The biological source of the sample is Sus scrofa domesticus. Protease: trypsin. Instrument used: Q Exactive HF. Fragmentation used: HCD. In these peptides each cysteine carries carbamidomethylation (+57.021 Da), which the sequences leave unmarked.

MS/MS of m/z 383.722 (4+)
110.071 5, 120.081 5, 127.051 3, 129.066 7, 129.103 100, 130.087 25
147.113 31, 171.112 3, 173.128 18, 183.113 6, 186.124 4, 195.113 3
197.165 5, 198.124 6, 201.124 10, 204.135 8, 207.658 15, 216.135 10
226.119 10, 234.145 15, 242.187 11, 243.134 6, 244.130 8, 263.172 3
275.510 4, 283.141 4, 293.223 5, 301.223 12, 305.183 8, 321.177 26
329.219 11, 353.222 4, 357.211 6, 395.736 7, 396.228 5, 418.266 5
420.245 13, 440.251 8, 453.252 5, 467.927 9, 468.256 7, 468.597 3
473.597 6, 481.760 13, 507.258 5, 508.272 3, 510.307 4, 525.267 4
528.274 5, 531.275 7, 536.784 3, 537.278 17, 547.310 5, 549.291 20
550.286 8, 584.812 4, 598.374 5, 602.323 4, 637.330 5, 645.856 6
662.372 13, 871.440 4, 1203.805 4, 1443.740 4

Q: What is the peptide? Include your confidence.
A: {"LKSLQGDKLEVSSK": "99%"}

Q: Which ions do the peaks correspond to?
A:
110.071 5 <?>, 120.081 5 <?>, 127.051 3 <?>, 129.066 7 <?>, 129.103 100 <y1-H2O>, 130.087 25 <y1-NH3>
147.113 31 <y1>, 171.112 3 <?>, 173.128 18 <int. SL-CO>, 183.113 6 <int. SL-H2O>, 186.124 4 <?>, 195.113 3 <?>
197.165 5 <?>, 198.124 6 <?>, 201.124 10 <int. SL>, 204.135 8 <?>, 207.658 15 <?>, 216.135 10 <y2-H2O>
226.119 10 <?>, 234.145 15 <y2>, 242.187 11 <b2>, 243.134 6 <int. LE>, 244.130 8 <int. DK>, 263.172 3 <?>
275.510 4 <?>, 283.141 4 <?>, 293.223 5 <?>, 301.223 12 <a3>, 305.183 8 <?>, 321.177 26 <y3>
329.219 11 <b3>, 353.222 4 <?>, 357.211 6 <int. DKL>, 395.736 7 <y7^2+>, 396.228 5 <?>, 418.266 5 <?>
420.245 13 <y4>, 440.251 8 <?>, 453.252 5 <y8^2+>, 467.927 9 <?>, 468.256 7 <?>, 468.597 3 <?>
473.597 6 <y13^3+>, 481.760 13 <y9^2+>, 507.258 5 <?>, 508.272 3 <?>, 510.307 4 <?>, 525.267 4 <?>
528.274 5 <?>, 531.275 7 <y5-H2O>, 536.784 3 <y10-H2O^2+>, 537.278 17 <y10-NH3^2+>, 547.310 5 <?>, 549.291 20 <y5>
550.286 8 <?>, 584.812 4 <?>, 598.374 5 <?>, 602.323 4 <?>, 637.330 5 <y12-NH3^2+>, 645.856 6 <y12^2+>
662.372 13 <y6>, 871.440 4 <?>, 1203.805 4 <?>, 1443.740 4 <?>

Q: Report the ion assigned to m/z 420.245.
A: The ion y4 gives the peak at m/z 420.245; it corresponds to the last 4 residues (VSSK), charge 1+.

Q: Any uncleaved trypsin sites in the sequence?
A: Yes; the enzyme missed 2, after K2 and K8.

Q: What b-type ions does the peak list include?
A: b2 and b3.